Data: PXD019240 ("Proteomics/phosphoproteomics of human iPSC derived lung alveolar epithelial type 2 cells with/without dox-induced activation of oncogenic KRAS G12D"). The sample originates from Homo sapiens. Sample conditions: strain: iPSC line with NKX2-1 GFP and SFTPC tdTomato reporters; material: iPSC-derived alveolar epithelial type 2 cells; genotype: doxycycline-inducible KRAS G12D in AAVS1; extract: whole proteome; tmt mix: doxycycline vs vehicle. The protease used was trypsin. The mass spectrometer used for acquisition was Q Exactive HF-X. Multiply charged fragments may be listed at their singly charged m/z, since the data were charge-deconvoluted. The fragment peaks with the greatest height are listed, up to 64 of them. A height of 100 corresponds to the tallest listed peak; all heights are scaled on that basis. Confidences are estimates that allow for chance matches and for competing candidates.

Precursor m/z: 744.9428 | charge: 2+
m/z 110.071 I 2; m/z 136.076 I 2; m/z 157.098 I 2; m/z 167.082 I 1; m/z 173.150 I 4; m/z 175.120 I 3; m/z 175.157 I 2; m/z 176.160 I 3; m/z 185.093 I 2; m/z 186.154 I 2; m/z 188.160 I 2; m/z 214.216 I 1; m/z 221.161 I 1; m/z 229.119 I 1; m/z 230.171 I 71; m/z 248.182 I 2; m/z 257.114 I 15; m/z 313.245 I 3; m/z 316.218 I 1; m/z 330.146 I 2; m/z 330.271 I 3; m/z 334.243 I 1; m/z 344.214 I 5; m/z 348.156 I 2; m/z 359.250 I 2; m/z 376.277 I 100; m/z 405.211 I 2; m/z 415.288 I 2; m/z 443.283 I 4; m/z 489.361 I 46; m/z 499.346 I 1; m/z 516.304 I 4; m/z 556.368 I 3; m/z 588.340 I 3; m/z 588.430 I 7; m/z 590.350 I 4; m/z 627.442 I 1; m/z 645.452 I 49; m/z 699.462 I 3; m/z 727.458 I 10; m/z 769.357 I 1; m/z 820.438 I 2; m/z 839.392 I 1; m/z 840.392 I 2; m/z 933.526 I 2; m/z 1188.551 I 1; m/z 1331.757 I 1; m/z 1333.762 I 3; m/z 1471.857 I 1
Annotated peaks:
y1 +K[TMT6plex] 376.277
y5 820.438
y6 +L 933.526
b1 +[TMT6plex]-N 344.214
b2 +V 443.283
b3 +L 556.368
y1-NH3 359.250
a1 316.218
a2 415.288
intact tag 230.171
Best match: [TMT6plex]-NVLLNNSEK[TMT6plex]
ID confidence: 99%
Modified residues: a TMT 6/10/11-plex tag on the N-terminus and a TMT 6/10/11-plex tag on K9
Precursor error: -0.2 ppm
Share of listed intensity explained: 49%
Bond coverage: 5 of 8
Protein match: RNA cytosine C(5)-methyltransferase NSUN2 (NSUN2, Q08J23)
Location: 569-577
Order taken from the database: N5-E8